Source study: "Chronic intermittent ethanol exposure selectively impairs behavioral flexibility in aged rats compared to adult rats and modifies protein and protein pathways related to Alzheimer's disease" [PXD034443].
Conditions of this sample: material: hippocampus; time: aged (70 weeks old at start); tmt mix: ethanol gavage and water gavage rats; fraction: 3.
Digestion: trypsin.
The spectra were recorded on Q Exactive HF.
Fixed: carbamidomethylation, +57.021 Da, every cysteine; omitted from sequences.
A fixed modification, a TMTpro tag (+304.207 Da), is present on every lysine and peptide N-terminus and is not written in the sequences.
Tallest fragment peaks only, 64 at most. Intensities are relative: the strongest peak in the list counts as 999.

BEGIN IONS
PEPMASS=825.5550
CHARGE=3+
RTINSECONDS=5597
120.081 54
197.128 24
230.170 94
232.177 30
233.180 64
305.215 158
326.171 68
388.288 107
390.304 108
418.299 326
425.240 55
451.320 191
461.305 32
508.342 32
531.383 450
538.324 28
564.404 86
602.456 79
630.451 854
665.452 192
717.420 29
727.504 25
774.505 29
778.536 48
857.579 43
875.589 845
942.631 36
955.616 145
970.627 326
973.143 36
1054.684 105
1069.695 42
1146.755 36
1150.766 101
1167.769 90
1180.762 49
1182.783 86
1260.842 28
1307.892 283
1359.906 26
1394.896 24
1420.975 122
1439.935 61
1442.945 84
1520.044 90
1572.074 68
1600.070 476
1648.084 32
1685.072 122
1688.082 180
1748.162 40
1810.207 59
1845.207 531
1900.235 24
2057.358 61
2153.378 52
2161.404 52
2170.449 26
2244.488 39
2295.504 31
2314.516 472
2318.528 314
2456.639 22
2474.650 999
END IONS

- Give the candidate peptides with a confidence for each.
  ILVPVEVIKPITLK (prob. 99%)

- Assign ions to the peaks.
  y1	451.320
y2	564.404
y3	665.452
y4	778.536
y5	875.589
y6	1307.892
y7	1420.975
y8	1520.044
y10	1748.162
y11	1845.207
y13	2057.358
b1	418.299
b2	531.383
b3	630.451
b4	727.504
b6	955.616
b7	1054.684
b8	1167.769
b9	1600.070
b11	1810.207
y5-H2O	857.579
a1	390.304
a3	602.456
a9	1572.074
precursor	2474.650
VP internal	197.128
PVE internal	326.171
VPVE internal	425.240
PVEVI internal	538.324
EVIK internal	774.505
PVEVIK internal	970.627
whole tag	305.215

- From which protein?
  Plexin-A4 (Plxna4, D3ZES7), residues 709 to 722; it is shared, with other genes numbering 1.

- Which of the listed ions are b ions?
  b1, b2, b3, b4, b6, b7, b8, b9 and b11.

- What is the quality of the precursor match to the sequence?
  Expected m/z 825.5550; deviation 0.0 ppm.